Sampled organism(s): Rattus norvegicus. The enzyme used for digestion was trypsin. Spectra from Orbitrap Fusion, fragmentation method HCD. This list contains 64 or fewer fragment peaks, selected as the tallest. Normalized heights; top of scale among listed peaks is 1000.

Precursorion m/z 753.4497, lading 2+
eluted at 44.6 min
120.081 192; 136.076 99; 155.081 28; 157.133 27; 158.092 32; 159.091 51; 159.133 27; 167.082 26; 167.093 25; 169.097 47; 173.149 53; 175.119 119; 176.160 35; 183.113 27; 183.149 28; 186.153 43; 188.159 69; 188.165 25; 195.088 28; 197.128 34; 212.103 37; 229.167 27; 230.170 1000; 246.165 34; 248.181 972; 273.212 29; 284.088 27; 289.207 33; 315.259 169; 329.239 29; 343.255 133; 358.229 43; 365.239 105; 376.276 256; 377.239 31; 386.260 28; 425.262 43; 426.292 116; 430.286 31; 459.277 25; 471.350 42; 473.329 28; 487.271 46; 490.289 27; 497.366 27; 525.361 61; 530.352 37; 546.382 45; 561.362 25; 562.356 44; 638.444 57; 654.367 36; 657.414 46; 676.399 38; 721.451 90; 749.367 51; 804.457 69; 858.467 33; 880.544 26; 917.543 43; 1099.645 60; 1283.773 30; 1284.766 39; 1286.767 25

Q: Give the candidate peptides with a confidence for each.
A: [TMT6plex]-IM[Oxidation]VLGANWK[TMT6plex]
Confidence in the match: 99%

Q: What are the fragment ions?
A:
159.091 imm(W)
230.170 whole tag
315.259 a1
343.255 b1
376.276 y1
426.292 b2-CH4SO
459.277 y6++
490.289 b2
525.361 b3-CH4SO
561.362 a3
562.356 y2
638.444 b4-CH4SO
676.399 y3
721.451 p-CH4SO++
804.457 y5
880.544 b7-CH4SO
917.543 y6
1099.645 y8-CH4SO

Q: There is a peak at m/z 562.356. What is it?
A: At m/z 562.356: y2, corresponding to the last 2 residues (WK), charge 1+.

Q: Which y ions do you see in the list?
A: y1, y2, y3, y5 and y6.

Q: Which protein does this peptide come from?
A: SEC14-like protein 2 (Sec14l2, Q99MS0), residues 217 to 225.

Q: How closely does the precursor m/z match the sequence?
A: That is an error of +0.5 ppm, since the calculated m/z is 753.4494.